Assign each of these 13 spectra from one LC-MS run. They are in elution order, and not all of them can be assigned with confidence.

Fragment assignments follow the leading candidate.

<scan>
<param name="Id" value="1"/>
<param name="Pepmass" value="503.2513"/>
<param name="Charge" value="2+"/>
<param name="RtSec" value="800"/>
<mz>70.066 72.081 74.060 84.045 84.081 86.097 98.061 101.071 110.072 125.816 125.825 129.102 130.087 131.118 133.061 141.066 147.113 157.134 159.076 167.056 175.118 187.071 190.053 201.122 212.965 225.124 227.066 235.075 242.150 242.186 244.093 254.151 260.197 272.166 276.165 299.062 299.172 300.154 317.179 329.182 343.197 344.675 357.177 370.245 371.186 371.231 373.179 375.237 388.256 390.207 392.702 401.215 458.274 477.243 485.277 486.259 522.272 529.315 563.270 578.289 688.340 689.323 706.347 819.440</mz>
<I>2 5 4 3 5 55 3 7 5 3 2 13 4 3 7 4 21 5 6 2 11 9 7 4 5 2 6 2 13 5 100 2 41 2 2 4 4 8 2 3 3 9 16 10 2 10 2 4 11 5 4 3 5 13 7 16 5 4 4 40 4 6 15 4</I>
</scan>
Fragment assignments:
175.118,y1
390.207,y3
477.243,y4
578.289,y5
706.347,y6
819.440,y7
187.071,b2
300.154,b3
373.179,y3-NH3
688.340,y6-H2O
689.323,y6-NH3
344.675,y6-H2O++
401.215,y7-H2O++
159.076,a2
343.197,internal LQT
357.177,internal DLQ
74.060,imm T
84.045,imm Q-NH3
86.097,imm L/I
101.071,imm Q
Sequences that fit:
  ADLQTSSQR, probability 99%

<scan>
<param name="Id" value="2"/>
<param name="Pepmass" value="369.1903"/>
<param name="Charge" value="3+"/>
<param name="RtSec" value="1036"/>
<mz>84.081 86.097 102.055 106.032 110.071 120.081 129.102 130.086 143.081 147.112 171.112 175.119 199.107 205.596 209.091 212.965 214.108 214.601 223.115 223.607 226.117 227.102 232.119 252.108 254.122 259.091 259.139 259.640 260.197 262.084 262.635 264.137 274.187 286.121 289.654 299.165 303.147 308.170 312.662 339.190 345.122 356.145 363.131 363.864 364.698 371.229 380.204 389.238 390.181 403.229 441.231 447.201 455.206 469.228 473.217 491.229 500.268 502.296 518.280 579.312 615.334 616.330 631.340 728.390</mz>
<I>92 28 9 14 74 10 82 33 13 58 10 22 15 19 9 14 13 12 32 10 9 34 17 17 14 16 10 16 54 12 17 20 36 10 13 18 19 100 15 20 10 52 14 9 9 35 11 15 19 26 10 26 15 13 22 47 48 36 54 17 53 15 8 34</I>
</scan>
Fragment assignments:
147.112,y1
260.197,y2
389.238,y3
518.280,y4
259.640,y4++
615.334,y5
308.170,y5++
303.147,b2
390.181,b3
491.229,b4
129.102,y1-H2O
130.086,y1-NH3
371.229,y3-H2O
500.268,y4-H2O
299.165,y5-H2O++
286.121,b2-NH3
473.217,b4-H2O
345.122,internal C(pam)ST-H2O
356.145,internal PEE
363.131,internal C(pam)ST
469.228,internal PEEI
84.081,imm K-NH3
86.097,imm L/I
102.055,imm E
Sequences that fit:
  KC(pam)STPEEIK, probability 99%

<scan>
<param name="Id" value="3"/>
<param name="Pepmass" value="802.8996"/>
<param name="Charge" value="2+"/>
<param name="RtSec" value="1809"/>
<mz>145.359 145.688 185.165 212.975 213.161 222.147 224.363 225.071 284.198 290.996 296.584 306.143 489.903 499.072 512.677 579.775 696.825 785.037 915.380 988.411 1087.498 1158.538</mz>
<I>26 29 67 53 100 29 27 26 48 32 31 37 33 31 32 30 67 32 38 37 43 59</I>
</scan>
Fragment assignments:
1087.498,y10
1158.538,y11
579.775,y11++
696.825,y13++
213.161,b2
284.198,b3
185.165,a2
306.143,internal AYA
Sequences that fit:
  LVAYASDQAHSSVEK, probability 90%

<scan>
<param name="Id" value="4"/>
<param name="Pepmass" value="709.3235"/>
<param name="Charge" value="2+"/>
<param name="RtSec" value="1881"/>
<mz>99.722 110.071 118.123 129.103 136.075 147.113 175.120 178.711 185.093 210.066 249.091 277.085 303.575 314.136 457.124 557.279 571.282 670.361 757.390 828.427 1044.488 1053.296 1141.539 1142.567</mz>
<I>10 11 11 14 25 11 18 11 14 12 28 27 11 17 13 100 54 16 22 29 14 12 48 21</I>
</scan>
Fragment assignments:
175.120,y1
557.279,y6
670.361,y7
757.390,y8
828.427,y9
1044.488,y11
1141.539,y12
571.282,y12++
277.085,b2
249.091,a2
185.093,internal PS
314.136,internal EPS
Sequences that fit:
  M(ox)EPSEASLPGGGNR, probability 99%

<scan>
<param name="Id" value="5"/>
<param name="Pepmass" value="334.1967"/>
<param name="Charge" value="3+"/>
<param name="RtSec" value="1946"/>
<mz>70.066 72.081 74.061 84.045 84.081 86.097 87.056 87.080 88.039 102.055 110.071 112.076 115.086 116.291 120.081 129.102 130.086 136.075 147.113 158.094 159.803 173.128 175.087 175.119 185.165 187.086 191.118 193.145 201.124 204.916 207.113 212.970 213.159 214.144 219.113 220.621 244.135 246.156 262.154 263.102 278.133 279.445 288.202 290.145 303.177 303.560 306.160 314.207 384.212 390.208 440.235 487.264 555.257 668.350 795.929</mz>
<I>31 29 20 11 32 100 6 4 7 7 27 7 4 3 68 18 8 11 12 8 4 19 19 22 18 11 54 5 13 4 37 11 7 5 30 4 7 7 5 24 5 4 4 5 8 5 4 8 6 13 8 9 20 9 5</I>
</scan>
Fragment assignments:
175.119,y1
303.177,y2
390.208,y3
487.264,y4
244.135,y4++
201.124,b2
314.207,b3
158.094,y1-NH3
74.061,a1
173.128,a2
70.066,imm P
72.081,imm V
84.045,imm Q-NH3
86.097,imm L/I
Sequences that fit:
  TVIVTPSQR, probability 99%

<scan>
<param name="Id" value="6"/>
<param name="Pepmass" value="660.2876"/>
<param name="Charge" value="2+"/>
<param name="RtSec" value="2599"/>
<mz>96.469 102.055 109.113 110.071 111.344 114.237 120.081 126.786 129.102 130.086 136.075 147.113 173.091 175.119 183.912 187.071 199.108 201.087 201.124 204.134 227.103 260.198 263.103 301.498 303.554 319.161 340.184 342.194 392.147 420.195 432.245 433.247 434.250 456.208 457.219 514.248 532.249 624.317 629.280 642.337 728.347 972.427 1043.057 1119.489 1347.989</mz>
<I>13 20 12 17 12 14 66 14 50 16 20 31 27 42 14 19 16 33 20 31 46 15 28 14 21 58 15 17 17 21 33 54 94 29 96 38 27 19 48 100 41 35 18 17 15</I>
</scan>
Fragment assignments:
175.119,y1
514.248,y4
629.280,y5
728.347,y6
972.427,y8
1119.489,y9
201.087,b2
420.195,y7-H2O++
102.055,a1
173.091,a2
392.147,internal FDE
110.071,imm H
120.081,imm F
Sequences that fit:
  EAFDEVDMAHR, probability 99%

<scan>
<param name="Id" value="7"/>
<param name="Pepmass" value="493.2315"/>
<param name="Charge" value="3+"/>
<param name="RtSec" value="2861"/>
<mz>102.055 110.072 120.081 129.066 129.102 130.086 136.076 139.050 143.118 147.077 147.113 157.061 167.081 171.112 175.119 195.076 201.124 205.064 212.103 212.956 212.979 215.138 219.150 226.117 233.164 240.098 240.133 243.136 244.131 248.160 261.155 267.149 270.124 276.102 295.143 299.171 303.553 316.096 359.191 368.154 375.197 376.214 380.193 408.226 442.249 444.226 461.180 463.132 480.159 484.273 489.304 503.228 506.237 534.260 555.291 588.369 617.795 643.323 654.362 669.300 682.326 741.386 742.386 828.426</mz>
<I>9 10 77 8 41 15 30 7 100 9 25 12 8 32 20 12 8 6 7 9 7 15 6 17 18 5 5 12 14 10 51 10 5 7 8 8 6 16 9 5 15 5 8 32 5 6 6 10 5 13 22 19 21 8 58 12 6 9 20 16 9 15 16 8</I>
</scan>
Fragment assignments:
147.113,y1
261.155,y2
408.226,y3
555.291,y4
654.362,y5
741.386,y6
828.426,y7
171.112,b2
299.171,b3
503.228,b5
129.102,y1-H2O
130.086,y1-NH3
244.131,y2-NH3
143.118,a2
205.064,internal M(ox)G
267.149,internal FF-CO
276.102,internal QM(ox)
295.143,internal FF
480.159,internal QM(ox)GM(ox)
120.081,imm F
Sequences that fit:
  AVQM(ox)GM(ox)SSVFFNK, probability 99%

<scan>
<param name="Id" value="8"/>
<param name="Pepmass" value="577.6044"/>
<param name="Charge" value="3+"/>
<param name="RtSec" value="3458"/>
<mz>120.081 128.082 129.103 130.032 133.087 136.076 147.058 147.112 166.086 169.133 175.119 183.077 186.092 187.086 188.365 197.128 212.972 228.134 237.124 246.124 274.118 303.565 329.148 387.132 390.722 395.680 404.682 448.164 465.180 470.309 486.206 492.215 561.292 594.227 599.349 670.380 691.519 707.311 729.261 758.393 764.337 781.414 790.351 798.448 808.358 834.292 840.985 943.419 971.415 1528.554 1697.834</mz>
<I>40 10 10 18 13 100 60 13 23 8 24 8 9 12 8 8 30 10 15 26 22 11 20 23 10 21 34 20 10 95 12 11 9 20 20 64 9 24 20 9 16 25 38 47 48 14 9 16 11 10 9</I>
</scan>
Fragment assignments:
175.119,y1
470.309,y4
599.349,y5
670.380,y6
798.448,y7
274.118,b2
448.164,b3
834.292,b6
781.414,y7-NH3
390.722,y7-H2O++
246.124,a2
329.148,internal QAE
387.132,internal C(pam)PD
Sequences that fit:
  SWC(pam)PDC(pam)VQAEPVVR, probability 99%

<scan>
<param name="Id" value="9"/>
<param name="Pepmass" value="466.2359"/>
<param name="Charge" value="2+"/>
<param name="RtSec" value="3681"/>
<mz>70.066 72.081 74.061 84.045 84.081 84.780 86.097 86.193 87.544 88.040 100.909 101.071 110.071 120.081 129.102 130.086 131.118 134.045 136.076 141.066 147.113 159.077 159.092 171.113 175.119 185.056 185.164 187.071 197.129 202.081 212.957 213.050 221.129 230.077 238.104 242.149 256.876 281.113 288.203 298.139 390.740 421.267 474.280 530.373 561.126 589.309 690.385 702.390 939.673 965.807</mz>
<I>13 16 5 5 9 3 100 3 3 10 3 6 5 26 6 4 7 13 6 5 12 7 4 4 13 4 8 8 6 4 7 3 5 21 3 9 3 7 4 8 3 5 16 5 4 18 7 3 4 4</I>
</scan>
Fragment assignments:
175.119,y1
288.203,y2
474.280,y3
589.309,y4
702.390,y5
230.077,b2
213.050,b2-NH3
88.040,a1
202.081,a2
86.097,imm L/I
159.092,imm W
Sequences that fit:
  DNIDWLR, probability 99%

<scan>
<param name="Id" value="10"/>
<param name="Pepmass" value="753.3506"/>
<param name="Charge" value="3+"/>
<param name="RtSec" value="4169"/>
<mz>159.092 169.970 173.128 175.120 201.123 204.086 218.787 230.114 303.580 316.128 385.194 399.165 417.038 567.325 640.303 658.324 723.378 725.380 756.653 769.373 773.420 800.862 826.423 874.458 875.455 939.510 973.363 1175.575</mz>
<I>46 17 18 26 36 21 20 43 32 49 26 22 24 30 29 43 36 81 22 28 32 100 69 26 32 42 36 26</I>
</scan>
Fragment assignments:
567.325,y5
725.380,y7
826.423,y8
939.510,y9
800.862,y15++
316.128,b2
658.324,b5
399.165,b3-H2O
640.303,b5-H2O
173.128,internal SI-CO
201.123,internal SI
230.114,internal TQ
159.092,imm W
Sequences that fit:
  WETQLPEC(pam)GGM(ox)LTGTYGSIK, probability 90%

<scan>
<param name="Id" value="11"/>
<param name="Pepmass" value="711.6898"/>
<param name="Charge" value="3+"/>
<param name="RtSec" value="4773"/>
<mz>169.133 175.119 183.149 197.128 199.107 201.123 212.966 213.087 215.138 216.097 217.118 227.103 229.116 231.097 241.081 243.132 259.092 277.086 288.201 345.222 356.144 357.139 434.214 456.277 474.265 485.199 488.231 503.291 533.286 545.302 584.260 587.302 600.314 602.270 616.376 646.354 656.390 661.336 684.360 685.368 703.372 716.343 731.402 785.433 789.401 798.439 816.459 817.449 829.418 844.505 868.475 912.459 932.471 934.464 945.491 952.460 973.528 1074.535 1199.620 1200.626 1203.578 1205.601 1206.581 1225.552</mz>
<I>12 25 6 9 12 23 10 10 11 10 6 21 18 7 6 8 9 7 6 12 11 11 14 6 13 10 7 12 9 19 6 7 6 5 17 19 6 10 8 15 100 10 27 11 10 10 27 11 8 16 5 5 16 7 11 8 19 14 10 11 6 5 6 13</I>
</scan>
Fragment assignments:
175.119,y1
345.222,y3
474.265,y4
545.302,y5
646.354,y6
703.372,y7
816.459,y8
945.491,y9
1074.535,y10
1203.578,y11
229.116,b2
587.302,b6
716.343,b7
829.418,b8
685.368,y7-H2O
798.439,y8-H2O
912.459,b9-H2O
201.123,a2
197.128,internal LT-H2O
213.087,internal TE-H2O
215.138,internal LT
231.097,internal TE
241.081,internal EE-H2O
243.132,internal LE
259.092,internal EE
Sequences that fit:
  VESSALELTEEELGTAEAVR, probability 99%
Likely also present: KLDVSIEM(ox)PEELDISQLR (3+, m/z 711.04): y2 288.201, b4 456.277, y4 503.291, y5 616.376, y6 731.402, b7 785.433, b8 932.471, y8 973.528, y10 1199.620

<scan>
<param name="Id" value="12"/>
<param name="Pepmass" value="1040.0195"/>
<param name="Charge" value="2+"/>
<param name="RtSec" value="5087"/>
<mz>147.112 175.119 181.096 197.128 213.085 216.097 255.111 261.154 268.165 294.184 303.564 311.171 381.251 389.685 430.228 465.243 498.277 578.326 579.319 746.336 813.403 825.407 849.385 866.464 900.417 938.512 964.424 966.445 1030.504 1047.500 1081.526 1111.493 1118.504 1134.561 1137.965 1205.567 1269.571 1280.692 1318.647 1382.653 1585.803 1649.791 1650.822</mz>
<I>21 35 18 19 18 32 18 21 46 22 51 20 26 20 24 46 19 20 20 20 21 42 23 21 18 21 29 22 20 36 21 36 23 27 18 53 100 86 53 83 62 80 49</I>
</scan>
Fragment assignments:
175.119,y1
498.277,y4
964.424,y8
1111.493,y9
1269.571,y11
1382.653,y12
825.407,y15++
430.228,b4
813.403,y7-CH4SO
1047.500,y9-CH4SO
1205.567,y11-CH4SO
1318.647,y12-CH4SO
1585.803,y15-CH4SO
197.128,b2-H2O
311.171,b3-H2O
268.165,internal PAV
381.251,internal PAVI
Sequences that fit:
  LTNTPAVISAFSTM(ox)MSVHR, probability 50%
  LTNTPAVISAFSTMM(ox)SVHR, probability 40%

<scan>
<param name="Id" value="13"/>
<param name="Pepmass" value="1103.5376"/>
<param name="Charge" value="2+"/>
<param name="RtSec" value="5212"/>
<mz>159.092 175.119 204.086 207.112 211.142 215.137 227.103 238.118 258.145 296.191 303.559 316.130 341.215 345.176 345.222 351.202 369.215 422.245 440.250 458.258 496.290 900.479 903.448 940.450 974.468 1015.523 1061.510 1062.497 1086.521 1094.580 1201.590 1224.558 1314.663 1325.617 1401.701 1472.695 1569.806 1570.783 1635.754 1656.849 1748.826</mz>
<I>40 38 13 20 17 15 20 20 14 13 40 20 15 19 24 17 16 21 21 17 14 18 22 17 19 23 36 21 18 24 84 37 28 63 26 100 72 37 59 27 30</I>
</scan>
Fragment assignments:
175.119,y1
345.222,y3
900.479,y8
1015.523,y9
1201.590,y10
1314.663,y11
1401.701,y12
1569.806,y14
1656.849,y15
207.112,a2
159.092,imm W
Sequences that fit:
  SFWESPASIWDDINNVGLR, probability 90%

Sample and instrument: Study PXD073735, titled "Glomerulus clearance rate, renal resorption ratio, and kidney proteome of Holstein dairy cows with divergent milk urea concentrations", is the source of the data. Species sampled: Bos taurus. Experimental condition: strain: German Holstein; material: kidney cortex and medulla; medium: total mixed ration, 15% crude protein. Cleavage enzyme: trypsin. Acquisition was done on Q Exactive HF.